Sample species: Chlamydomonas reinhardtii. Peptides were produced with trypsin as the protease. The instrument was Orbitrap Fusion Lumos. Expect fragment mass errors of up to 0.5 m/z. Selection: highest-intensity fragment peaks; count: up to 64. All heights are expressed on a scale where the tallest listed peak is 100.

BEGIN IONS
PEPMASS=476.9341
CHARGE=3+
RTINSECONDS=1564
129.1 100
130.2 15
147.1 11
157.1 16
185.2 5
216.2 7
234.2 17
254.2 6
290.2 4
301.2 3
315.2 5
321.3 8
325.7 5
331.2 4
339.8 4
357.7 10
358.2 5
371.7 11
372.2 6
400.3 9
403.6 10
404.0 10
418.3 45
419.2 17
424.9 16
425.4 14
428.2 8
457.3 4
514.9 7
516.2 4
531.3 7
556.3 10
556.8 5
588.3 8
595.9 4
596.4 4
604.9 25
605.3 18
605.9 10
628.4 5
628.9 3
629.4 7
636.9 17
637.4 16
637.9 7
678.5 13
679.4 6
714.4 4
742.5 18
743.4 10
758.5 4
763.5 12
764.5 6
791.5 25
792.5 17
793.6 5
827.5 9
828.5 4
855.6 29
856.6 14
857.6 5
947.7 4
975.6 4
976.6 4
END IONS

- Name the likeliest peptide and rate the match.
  {"GVPM(+15.99)DRLLLPSSK": "near certain, 99%"}

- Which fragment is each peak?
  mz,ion
129.1,a2 or y1-H2O
418.3,y4
636.9,y11++
234.2,y2
419.2,y4 isotope
424.9,y11+++
157.1,b2
147.1,y1
400.3,y4-H2O
321.3,y3
588.3,y10++
531.3,y5
216.2,y2-H2O
514.9,y9++
254.2,b3
457.3,y8++
516.2,b5

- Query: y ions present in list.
  y1, y2, y3, y4, y5, y8, y9, y10 and y11.

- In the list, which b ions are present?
  b2, b3 and b5.